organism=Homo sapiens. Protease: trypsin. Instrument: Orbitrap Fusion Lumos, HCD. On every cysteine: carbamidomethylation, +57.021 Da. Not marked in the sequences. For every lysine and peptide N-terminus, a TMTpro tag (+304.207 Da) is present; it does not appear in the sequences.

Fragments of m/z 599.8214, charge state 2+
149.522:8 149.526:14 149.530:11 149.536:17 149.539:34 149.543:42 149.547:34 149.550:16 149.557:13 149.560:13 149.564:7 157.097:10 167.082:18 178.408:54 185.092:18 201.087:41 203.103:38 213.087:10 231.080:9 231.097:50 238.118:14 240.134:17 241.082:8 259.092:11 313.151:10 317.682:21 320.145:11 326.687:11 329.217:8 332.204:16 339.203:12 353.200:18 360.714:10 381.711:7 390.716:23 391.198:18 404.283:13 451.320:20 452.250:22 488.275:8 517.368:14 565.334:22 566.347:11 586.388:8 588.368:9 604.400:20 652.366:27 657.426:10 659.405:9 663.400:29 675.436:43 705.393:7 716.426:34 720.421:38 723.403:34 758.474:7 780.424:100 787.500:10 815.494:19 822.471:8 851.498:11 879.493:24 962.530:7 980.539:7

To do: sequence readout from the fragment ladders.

A neutral mass of 1197.628 Da follows from the precursor at m/z 599.8214 with charge 2+.

Stepping through the b ions from the N-terminus, beginning from a proton (1.007):
b1 452.250: +451.243 = M(+15.99) with the terminal +304.21
b2 565.334: +113.084 = L/I
b3 652.366: +87.032 = S
b4 723.403: +71.037 = A
b5 780.424: +57.021 = G
b6 879.493: +99.069 = V
b7 980.539: +101.046 = T
From the final b ion to the full peptide (MH+, water subtracted): 200.09 = a gap that could be A + E

That gives M(ox)LSAGVT[200.09]; these steps do not settle the rest. Any L could be I.

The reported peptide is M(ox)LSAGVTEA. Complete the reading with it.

EA accounts for the 200.09 gap (calc. 200.080).
Calculated mass 1197.624 Da; observed 1197.628 Da.

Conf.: 0.99
Assigned peaks: 780.424 [b5], 201.087 [y2-H2O], 716.426 [b5-CH4SO], 723.403 [b4], 652.366 [b3], 879.493 [b6], 452.250 [b1], 565.334 [b2], 815.494 [b6-CH4SO], 851.498 [a6], 320.145 [y3], 588.368 [b3-CH4SO], 659.405 [b4-CH4SO], 962.530 [b7-H2O], 980.539 [b7], 705.393 [b4-H2O]